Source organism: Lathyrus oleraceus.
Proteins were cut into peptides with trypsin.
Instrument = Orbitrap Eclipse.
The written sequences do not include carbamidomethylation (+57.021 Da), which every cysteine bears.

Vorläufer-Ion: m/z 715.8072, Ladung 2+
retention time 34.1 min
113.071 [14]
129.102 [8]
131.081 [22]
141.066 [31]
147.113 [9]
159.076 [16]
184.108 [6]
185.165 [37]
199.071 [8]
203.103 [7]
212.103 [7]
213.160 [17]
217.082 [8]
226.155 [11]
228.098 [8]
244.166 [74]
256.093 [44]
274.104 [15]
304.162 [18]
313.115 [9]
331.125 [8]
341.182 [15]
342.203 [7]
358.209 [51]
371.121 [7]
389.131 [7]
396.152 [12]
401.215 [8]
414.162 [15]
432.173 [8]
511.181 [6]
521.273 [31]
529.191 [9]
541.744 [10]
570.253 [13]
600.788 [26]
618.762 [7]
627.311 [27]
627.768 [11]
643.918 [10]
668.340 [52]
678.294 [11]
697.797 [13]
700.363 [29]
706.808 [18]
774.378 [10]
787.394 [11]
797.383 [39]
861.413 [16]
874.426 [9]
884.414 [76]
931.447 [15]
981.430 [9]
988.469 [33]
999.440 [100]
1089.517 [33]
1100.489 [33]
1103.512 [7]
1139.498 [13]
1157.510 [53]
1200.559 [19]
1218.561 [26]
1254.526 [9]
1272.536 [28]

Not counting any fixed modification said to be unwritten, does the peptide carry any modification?
Yes; deamidation on N3.

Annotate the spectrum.
147.113 is y1, 244.166 is y2, 358.209 is y3, 521.273 is y4, 668.340 is y5, 797.383 is y6, 884.414 is y7, 999.440 is y8, 1100.489 is y9, 1157.510 is y10, 1272.536 is y11, 159.076 is b2, 274.104 is b3, 331.125 is b4, 432.173 is b5, 129.102 is y1-H2O, 226.155 is y2-H2O, 341.182 is y3-NH3, 981.430 is y8-H2O, 541.744 is y9-H2O++, 1139.498 is y10-H2O, 570.253 is y10-H2O++, 1254.526 is y11-H2O, 627.768 is y11-H2O++, 678.294 is y12-H2O++, 141.066 is b2-H2O, 256.093 is b3-H2O, 313.115 is b4-H2O, 414.162 is b5-H2O, 529.191 is b6-H2O, 131.081 is a2, 706.808 is precursor-H2O++, 184.108 is int(NP-CO), 199.071 is int(TN[+0.9840]-H2O), 212.103 is int(NP), 217.082 is int(TN[+0.9840]), 389.131 is int(N[+0.9840]GTD)

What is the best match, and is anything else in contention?
#1 GTN[+0.9840]GTDSEFYNPK: 0.99

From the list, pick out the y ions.
y1, y2, y3, y4, y5, y6, y7, y8, y9, y10 and y11.